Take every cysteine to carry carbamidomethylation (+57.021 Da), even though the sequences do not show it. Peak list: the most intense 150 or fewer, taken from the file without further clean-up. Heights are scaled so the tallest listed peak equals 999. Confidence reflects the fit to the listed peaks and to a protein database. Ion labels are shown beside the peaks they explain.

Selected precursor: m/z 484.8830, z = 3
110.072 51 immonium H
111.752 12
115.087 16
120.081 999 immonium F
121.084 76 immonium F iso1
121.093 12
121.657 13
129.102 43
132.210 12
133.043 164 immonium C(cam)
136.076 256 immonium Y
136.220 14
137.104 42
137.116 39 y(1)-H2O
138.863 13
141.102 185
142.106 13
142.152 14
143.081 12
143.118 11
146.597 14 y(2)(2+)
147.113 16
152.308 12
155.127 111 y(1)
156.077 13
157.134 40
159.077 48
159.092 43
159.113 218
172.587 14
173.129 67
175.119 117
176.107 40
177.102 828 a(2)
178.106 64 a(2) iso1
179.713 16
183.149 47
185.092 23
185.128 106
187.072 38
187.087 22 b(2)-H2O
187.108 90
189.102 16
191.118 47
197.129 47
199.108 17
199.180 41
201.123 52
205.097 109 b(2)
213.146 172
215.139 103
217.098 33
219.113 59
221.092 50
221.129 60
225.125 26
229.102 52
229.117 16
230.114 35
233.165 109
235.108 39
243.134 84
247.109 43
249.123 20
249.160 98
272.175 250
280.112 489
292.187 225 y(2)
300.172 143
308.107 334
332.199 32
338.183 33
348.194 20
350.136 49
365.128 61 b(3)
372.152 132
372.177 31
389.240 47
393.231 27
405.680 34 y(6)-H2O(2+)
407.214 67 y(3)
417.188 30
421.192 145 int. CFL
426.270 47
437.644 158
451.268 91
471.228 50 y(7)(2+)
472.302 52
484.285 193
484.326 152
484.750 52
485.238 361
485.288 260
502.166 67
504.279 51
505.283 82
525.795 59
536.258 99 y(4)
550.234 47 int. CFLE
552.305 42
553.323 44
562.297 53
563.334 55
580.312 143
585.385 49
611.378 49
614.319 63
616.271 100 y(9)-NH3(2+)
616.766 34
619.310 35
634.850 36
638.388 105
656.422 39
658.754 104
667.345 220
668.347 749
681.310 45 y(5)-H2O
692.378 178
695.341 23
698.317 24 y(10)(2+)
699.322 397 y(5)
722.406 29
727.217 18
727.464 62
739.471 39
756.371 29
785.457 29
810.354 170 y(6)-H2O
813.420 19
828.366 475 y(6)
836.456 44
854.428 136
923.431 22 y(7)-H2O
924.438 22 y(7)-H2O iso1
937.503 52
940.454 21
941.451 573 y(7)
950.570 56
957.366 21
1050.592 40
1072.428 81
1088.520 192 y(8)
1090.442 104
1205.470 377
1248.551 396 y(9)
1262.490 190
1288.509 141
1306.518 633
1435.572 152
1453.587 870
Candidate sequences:
- GFCFLEYEDHK[Label:13C(6)15N(2)] (0.99)
Molecular formula: C60[13C]6H89N13[15N]2O20S
Calculated monoisotopic mass: 1451.6271 Da
Precursor mass error: +0.0 ppm
Bond coverage: 10 of 10
Residues whose order the peaks leave open: none

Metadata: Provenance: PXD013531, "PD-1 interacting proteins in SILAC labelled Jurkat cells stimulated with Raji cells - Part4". The material is from Homo sapiens. Conditions of this sample: strain: Jurkat T cells with heavy-labelled Raji B cells; material: PD-1-OST affinity-purified complexes from cell lysate; extract: Strep-Tactin affinity purification. Proteins were cut into peptides with trypsin. Spectra from Orbitrap Fusion Lumos. Where isotope peaks gave a fragment's charge, it was converted to its singly charged m/z.